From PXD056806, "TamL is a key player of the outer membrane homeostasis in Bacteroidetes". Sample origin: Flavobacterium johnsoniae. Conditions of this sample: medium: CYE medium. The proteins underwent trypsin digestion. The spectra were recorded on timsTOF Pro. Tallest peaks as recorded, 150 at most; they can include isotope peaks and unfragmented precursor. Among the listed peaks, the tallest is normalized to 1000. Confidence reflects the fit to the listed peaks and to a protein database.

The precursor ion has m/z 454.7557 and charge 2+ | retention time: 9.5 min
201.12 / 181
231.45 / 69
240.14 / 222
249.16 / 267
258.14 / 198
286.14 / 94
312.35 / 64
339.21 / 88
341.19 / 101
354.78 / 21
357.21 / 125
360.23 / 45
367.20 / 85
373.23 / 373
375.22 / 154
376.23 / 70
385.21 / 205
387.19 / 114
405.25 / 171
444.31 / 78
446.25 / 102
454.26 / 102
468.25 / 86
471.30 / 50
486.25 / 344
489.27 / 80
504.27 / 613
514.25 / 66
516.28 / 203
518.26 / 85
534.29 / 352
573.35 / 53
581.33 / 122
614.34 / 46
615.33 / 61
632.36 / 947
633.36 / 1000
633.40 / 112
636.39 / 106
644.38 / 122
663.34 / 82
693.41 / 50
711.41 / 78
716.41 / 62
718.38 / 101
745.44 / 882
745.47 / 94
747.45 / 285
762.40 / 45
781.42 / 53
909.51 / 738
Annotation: 633.36 = b5 | 632.36 = y5 | 745.44 = y6 | 504.27 = y4 | 373.23 = y6 2+ | 534.29 = b4 | 486.25 = y4-H2O | 249.16 = a2 | 516.28 = b4-H2O | 258.14 = y2-H2O | 405.25 = b3 | 375.22 = y3 | 357.21 = y3-H2O | 446.25 = p-NH3 2+ | 376.23 = y3 isotope | 615.33 = y5-NH3 | 762.40 = b6
Peptide call: YLKEVEK, probability 99%
Formula: C42H69N9O13 | Precursor mass error: -5.1 ppm | Explained intensity: 60% | Cleavages seen: 6 of 6 | Residues whose order the peaks leave open: none